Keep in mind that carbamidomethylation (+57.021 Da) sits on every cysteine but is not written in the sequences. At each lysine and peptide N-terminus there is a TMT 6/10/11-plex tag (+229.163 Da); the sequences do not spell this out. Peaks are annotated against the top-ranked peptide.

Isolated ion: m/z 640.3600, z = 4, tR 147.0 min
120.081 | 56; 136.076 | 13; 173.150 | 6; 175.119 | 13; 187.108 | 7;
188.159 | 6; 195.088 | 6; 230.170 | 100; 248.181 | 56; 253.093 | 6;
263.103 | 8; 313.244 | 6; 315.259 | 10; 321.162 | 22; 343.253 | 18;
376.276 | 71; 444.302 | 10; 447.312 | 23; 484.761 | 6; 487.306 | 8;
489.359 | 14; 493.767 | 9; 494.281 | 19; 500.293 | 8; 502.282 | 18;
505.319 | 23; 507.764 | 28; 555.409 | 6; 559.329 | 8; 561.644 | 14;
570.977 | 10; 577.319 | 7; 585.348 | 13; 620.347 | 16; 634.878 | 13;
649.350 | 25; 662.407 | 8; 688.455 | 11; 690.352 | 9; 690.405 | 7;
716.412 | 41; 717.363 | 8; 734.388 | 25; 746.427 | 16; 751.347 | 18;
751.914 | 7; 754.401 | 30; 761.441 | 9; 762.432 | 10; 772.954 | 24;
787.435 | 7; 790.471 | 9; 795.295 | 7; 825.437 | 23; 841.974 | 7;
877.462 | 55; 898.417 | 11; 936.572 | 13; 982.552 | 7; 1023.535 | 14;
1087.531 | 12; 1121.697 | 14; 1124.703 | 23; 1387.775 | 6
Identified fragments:
immonium F 120.081
immonium Y 136.076
whole tag 230.170
y1 376.276
y2-H2O 487.306
y7^2+ 500.293
b3 502.282
y2 505.319
b7^2+ 507.764
y9^2+ 585.348
y10^2+ 634.878
b4 649.350
y11^2+ 716.412
y5 746.427
b5 762.432
y12^2+ 772.954
b6 877.462
y7-NH3 982.552
Peptide candidates:
1) SANFLDHLYVGIPRPSGEK, near certain
Modifications: only the fixed ones
Formula: C111[13C]8H186N28[15N]2O32
Calculated monoisotopic mass: 2557.4059 Da
Precursor mass error: +2.0 ppm
Share of listed intensity explained: 47%
Backbone bonds with an ion: 12 of 18
From protein: T-cell immunomodulatory protein (ITFG1, Q8TB96)
Position in protein: 508-526
Species: Homo sapiens
Measured neutral mass: 2557.411 Da
Residues the ladder does not order: S1-N3, G11-I12, P13-R14, P15-G17
Probably mixed in: LTFAQLK (2+), giving b2 444.302, y2 489.359, b4 662.407, y4 688.455, b5 790.471, y6 936.572

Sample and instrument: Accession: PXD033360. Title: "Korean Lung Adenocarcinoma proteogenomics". Source organism: Homo sapiens. Experimental condition: material: lung tissue; clinical group: never-smoker lung adenocarcinoma without EGFR or ALK alteration; extract: tryptic peptides, high-pH reversed-phase fraction, global proteome; fraction: 6. The digesting enzyme was trypsin. Tandem mass spectra were obtained on Q Exactive by means of HCD fragmentation.